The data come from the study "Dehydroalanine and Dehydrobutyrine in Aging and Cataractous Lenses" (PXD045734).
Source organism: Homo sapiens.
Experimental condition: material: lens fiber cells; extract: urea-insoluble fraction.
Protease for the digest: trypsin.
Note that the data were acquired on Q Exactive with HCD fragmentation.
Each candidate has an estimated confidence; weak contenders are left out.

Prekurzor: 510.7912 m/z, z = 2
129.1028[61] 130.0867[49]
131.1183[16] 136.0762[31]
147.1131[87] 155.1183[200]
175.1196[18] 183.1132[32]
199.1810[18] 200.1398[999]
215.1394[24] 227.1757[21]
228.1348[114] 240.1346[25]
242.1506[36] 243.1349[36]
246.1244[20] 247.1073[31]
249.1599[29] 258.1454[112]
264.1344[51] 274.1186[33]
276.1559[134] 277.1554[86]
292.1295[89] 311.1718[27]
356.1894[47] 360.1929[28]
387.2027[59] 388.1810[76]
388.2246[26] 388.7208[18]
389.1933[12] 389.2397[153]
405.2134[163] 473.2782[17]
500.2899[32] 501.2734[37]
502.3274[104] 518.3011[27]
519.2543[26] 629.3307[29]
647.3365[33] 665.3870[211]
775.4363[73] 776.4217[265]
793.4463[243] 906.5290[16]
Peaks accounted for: y1-H2O (129.1028), y1-NH3 (130.0867), immonium Y (136.0762), y1 (147.1131), int. LL-CO (199.1810), a2 (200.1398), int. LE-CO (215.1394), int. LL (227.1757), b2 (228.1348), int. LQ (242.1506), int. LE (243.1349), int. YL-CO (249.1599), y2-H2O (258.1454), int. QY-CO (264.1344), y2 (276.1559), int. YL (277.1554), int. QY (292.1295), b3 (356.1894), y6-H2O 2+ (388.2246), y3 (389.2397), int. LQY (405.2134), y4 (502.3274), int. LQYL (518.3011), b4 (519.2543), y5 (665.3870), y6-H2O (775.4363), y6-NH3 (776.4217), y6 (793.4463), y7 (906.5290)
Peptide call: (cam)-GLQYLLEK
Assignment confidence: fairly confident, 85%
Other possibilities: anything else - doubtful, 15%
Modifications: carbamidomethylation on the N-terminus
Calculated mass: 1019.5651 Da
Intensity explained: 82%
Bonds covered: 7 of 7
Order not shown by the fragments: none